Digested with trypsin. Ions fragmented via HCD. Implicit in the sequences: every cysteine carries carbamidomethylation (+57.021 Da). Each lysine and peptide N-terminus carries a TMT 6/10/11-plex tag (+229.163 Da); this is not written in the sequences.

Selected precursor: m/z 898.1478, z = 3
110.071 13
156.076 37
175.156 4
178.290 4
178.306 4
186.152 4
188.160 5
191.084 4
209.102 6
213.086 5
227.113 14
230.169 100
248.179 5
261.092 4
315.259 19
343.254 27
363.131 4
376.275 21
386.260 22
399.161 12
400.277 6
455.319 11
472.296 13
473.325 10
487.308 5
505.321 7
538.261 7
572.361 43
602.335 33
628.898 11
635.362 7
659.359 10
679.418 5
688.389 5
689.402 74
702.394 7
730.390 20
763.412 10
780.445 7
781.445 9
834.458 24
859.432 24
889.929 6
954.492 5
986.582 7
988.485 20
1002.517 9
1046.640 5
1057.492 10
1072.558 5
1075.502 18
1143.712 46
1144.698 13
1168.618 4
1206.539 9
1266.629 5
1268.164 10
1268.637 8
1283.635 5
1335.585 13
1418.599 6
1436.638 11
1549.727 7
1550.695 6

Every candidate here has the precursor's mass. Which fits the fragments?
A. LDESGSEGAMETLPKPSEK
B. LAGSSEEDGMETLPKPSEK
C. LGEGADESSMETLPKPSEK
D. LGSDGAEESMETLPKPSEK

It is D, LGSDGAEESMETLPKPSEK.

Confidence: firm
Fragment assignments: tag ion = 230.17; y(4) = 689.40; y(6) = 1143.71; y(6)++ = 572.36; b(4) = 602.34; b(1) = 343.25; b(7) = 859.43; y(1) = 376.28; b(6) = 730.39; b(8) = 988.49; a(1) = 315.26; b(9) = 1075.50; b(11) = 1335.59; int(PK) = 455.32; y(7)++ = 628.90; b(12) = 1436.64; b(5) = 659.36; b(9)-H2O = 1057.49; b(10) = 1206.54; b(15)++ = 1002.52; b(13) = 1549.73; a(6) = 702.39; y(2) = 505.32; b(2) = 400.28; b(3) = 487.31; y(8)++ = 679.42; y(5) = 1046.64; int(ME) = 261.09